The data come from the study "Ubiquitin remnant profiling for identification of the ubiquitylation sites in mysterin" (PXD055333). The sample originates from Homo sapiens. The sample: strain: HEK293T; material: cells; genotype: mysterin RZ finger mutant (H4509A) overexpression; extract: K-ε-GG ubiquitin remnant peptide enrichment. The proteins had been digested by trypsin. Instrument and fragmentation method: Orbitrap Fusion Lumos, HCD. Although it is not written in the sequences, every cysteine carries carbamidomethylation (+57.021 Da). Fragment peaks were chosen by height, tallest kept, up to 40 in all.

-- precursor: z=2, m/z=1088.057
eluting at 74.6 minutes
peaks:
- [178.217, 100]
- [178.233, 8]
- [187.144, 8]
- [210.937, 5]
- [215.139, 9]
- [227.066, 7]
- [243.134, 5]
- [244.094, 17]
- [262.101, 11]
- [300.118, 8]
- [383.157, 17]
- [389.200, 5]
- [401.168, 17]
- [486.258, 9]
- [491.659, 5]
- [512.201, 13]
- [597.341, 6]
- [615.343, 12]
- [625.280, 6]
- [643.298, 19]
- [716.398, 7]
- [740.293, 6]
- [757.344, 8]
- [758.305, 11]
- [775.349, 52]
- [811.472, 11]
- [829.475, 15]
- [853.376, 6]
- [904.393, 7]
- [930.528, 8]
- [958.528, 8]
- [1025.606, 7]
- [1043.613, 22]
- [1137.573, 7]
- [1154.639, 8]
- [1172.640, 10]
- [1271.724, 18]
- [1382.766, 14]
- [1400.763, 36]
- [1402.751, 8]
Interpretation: TLTGK[GG]TITLEVEPSDTIEN [firm, 99%]
Modified residues: a diglycine remnant of ubiquitin on K5; Formula: C92H155N23O37; Calculated monoisotopic mass: 2174.0954 Da; Cleavages seen: 10 of 18; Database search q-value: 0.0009; Measured neutral mass: 2174.099 Da
Peak labels: [(262.101, "y_2"), (775.349, "y_7"), (904.393, "y_8"), (215.139, "b_2"), (615.343, "b_5"), (716.398, "b_6"), (829.475, "b_7"), (930.528, "b_8"), (1043.613, "b_9"), (1172.640, "b_10"), (1271.724, "b_11"), (1400.763, "b_12"), (244.094, "y_2-H2O"), (757.344, "y_7-H2O"), (597.341, "b_5-H2O"), (811.472, "b_7-H2O"), (1025.606, "b_9-H2O"), (1154.639, "b_10-H2O"), (1382.766, "b_12-H2O"), (187.144, "a_2"), (243.134, "int. LE"), (300.118, "int. PSD"), (401.168, "int. PSDT"), (643.298, "int. PSDTIE")]